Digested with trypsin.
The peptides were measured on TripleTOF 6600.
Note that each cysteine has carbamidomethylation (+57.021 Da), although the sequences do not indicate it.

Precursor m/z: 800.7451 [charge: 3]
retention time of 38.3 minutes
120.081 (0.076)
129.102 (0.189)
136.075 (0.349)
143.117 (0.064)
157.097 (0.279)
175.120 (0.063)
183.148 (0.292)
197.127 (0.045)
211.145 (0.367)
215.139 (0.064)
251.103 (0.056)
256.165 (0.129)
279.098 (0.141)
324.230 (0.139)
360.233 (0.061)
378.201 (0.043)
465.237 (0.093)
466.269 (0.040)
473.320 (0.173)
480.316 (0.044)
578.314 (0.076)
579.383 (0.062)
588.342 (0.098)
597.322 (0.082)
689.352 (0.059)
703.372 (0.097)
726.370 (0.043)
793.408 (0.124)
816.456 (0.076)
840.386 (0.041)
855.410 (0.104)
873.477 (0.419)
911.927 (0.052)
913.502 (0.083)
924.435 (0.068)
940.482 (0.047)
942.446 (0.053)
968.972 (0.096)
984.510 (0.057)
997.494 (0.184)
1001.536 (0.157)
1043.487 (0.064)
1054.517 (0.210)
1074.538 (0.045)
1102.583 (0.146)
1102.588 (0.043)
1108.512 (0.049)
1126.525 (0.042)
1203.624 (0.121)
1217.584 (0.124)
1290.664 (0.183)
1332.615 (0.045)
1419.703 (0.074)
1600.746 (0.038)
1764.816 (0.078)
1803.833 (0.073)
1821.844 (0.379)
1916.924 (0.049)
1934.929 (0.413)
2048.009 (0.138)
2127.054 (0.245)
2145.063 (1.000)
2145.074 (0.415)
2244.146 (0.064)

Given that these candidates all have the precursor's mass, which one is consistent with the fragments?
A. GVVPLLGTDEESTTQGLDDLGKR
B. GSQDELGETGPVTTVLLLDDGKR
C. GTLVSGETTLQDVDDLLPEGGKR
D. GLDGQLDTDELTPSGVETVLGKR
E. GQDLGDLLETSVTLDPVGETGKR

Option: A; peptide: GVVPLLGTDEESTTQGLDDLGKR.

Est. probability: 99%
Annotated peaks: y20+ 2145.063, y8+ 873.477, y18+ 1934.929, y17+ 1821.844, internal PL 211.145, internal PL-CO 183.148, b2+ 157.097, y20-H2O+ 2127.054, a2+ 129.102, y12+ 1290.664, y4+ 473.320, y9+ 1001.536, y10+ 1102.583, internal PLL 324.230, y19+ 2048.009, b3+ 256.165, y11+ 1203.624, y5+ 588.342, y6+ 703.372, internal PLLGTD 597.322, y16+ 1764.816, y7+ 816.456, y13+ 1419.703, y17-H2O+ 1803.833, y21+ 2244.146, y1+ 175.120, b6+ 579.383, y3+ 360.233, y9-NH3+ 984.510, y18-H2O+ 1916.924, internal VP 197.127